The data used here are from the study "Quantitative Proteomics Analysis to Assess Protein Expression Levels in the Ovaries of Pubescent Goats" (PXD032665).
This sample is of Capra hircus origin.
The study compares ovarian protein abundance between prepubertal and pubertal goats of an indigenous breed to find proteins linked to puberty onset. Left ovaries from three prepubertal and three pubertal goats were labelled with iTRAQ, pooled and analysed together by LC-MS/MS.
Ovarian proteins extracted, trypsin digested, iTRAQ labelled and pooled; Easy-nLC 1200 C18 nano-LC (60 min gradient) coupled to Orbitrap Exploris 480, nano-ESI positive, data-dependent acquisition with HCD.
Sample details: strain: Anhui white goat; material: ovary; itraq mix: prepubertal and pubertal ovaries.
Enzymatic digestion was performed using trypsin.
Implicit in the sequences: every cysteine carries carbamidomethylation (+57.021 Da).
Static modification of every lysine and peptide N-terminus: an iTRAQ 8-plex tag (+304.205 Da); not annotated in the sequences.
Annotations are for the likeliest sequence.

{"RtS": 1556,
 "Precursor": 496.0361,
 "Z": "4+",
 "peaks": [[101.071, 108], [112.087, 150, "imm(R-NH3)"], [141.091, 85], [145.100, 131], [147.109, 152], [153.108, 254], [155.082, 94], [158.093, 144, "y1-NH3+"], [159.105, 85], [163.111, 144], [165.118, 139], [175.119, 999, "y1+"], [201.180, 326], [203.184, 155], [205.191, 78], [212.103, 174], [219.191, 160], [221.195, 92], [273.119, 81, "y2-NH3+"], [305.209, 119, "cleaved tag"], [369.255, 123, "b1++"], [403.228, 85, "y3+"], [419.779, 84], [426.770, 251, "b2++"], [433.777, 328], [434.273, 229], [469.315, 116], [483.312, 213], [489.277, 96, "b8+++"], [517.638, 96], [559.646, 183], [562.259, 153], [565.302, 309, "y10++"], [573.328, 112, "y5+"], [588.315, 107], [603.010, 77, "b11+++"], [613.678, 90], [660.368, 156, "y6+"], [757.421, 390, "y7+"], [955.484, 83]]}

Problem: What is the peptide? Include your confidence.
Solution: KDSERPSGILDR (firm, 99%)

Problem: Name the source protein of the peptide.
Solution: Immunoglobulin V-set domain-containing protein (A0A8C2RJW1), residues 75 to 86; number of other genes with the same peptide: 1.

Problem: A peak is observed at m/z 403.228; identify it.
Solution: The annotation at m/z 403.228 is y3+, which stands for the last 3 residues (LDR), charge 1+.